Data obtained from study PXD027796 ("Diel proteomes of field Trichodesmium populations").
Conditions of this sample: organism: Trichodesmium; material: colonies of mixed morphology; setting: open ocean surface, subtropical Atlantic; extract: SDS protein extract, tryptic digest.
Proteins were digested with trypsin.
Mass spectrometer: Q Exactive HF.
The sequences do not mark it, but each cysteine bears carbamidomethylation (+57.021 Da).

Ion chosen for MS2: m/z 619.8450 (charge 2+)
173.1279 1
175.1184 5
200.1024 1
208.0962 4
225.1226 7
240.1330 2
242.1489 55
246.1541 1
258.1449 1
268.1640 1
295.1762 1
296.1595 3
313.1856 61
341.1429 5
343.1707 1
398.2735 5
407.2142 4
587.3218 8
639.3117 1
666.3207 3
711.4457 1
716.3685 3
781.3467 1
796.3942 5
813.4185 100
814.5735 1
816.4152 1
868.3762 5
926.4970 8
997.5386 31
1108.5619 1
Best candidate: VAAALENPNLAR
Confidence: 90%
Modifications: none
Chemical formula: C53H91N17O17
Precursor mass error: -2.0 ppm
Order not shown by the fragments: V1-A3, E6-L10
Peak identities: {"y1+": 175.1184, "y2+": 246.1541, "y7+": 813.4185, "y7++": 407.2142, "y8+": 926.4970, "y9+": 997.5386, "b3+": 242.1489, "b4+": 313.1856, "y7-NH3+": 796.3942, "b4-H2O+": 295.1762, "int. ENP": 341.1429}